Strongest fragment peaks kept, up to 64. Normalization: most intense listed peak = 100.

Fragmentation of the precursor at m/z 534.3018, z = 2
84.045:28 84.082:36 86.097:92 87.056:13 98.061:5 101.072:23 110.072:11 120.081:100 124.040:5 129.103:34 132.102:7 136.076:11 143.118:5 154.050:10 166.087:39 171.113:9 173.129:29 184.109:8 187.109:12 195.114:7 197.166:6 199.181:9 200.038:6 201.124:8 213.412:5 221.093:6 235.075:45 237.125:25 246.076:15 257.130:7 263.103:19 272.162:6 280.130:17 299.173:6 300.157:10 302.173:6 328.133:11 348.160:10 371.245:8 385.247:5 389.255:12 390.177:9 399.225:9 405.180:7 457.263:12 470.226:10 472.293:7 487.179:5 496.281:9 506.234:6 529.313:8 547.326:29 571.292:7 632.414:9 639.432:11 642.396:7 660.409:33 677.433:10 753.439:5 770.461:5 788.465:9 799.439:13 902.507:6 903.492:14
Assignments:
166.087 y1
280.130 y2
389.255 b3
547.326 b5
660.409 b6
788.465 b7
902.507 b8
263.103 y2-NH3
390.177 y3-H2O
371.245 b3-H2O
472.293 b4-H2O
529.313 b5-H2O
642.396 b6-H2O
770.461 b7-H2O
632.414 a6
143.118 int GL-CO
171.113 int GL
272.162 int LTG
299.173 int GLQ
385.247 int LTGL
84.045 immonium Q-NH3
84.082 immonium K-NH3
86.097 immonium L/I
87.056 immonium N
101.072 immonium Q
120.081 immonium F
Peptide call: KFLTGLQNF
Confidence: 99%
Formula: C51H78N12O13
Species: Homo sapiens
Order taken from the database: K1-L3, T4-G5

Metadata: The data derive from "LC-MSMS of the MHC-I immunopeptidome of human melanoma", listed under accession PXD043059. Source organism: Homo sapiens. Sample conditions: extract: MHC class I immunoprecipitated peptides. The peptides were analyzed without enzymatic digestion. Instrument used: orbitrap.